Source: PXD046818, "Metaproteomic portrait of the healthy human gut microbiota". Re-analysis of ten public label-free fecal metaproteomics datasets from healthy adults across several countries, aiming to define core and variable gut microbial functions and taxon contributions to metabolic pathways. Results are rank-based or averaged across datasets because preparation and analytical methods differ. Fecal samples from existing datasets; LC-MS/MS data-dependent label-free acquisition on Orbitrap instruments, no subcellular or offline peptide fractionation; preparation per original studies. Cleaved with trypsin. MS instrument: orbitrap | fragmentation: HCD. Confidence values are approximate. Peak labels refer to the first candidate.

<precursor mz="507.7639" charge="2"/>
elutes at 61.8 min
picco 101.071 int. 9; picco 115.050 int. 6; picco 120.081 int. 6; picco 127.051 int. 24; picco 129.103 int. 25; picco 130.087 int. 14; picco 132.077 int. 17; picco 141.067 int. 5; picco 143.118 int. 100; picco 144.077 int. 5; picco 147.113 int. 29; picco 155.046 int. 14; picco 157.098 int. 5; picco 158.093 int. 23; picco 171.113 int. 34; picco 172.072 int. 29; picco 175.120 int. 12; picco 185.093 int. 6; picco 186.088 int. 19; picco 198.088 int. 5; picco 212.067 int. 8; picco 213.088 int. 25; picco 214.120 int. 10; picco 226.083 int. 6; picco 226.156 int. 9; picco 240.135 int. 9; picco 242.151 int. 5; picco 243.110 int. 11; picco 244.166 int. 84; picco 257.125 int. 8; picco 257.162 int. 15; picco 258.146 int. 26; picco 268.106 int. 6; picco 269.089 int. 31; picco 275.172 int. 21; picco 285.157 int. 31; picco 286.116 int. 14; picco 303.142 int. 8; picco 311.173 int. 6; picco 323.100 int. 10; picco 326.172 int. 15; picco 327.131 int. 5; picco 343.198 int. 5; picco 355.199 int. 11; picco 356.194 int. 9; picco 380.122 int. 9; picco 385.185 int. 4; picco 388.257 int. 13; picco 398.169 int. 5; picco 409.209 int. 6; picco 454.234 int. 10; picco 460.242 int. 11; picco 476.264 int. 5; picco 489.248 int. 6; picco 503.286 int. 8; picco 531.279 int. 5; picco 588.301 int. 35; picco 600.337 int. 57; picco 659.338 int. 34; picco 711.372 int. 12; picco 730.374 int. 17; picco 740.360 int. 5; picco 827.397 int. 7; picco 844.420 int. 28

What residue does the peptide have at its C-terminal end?
Lysine [K].

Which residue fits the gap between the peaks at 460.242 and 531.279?
They sit 71.037 apart, and that matches alanine (A) (residue mass 71.037).

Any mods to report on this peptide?
No, nothing to report.

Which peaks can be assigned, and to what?
147.113,y_1 +K
244.166,y_2 +P
460.242,y_4 +SE
531.279,y_5 +A
588.301,y_6 +G
659.338,y_7 +A
730.374,y_8 +A
844.420,y_9 +N
171.113,b_2 +AV
285.157,b_3 +N
356.194,b_4 +A
129.103,y_1-H2O
130.087,y_1-NH3
226.156,y_2-H2O
355.199,y_3-H2O
827.397,y_9-NH3
143.118,a_2
257.162,a_3
158.093,internal NA-CO
186.088,internal NA
214.120,internal VN
257.125,internal NAA

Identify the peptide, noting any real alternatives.
AVNAAGASEPK [almost certain]
Likely interfering peptide: GNNQPDIQK [z=2] - b_2 172.072, y_2 275.172, b_3 286.116, y_3 388.257, y_4 503.286, y_5 600.337